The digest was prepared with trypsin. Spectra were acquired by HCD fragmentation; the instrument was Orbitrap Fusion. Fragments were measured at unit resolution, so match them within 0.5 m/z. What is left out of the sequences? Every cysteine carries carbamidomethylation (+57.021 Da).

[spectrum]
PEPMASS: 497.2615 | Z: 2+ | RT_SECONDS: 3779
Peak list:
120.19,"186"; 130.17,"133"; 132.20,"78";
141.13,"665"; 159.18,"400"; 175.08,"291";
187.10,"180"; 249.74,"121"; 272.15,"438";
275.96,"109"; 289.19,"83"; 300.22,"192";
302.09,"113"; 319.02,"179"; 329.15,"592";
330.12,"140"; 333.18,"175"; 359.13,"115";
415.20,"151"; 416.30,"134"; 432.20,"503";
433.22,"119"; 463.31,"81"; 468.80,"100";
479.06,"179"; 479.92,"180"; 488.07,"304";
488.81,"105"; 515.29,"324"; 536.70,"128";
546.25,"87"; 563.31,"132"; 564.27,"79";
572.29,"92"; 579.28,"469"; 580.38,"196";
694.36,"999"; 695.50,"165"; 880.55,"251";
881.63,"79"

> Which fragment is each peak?
120.19 (F immonium) | 159.18 (W immonium) | 175.08 (y1+) | 272.15 (a2+) | 300.22 (b2+) | 333.18 (y3+) | 415.20 (b3+) | 432.20 (y4+) | 433.22 (y4+ isotope) | 488.07 (precursor-H2O++) | 579.28 (y5+) | 580.38 (y5+ isotope) | 694.36 (y6+) | 695.50 (y6+ isotope) | 880.55 (y7+) | 881.63 (y7+ isotope)

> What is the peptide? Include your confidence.
- IWDFVGTR (99%)

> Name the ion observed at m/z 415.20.
The peak at m/z 415.20 belongs to b3+, i.e. the first 3 residues (IWD), charge 1+.

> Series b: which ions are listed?
b2 and b3.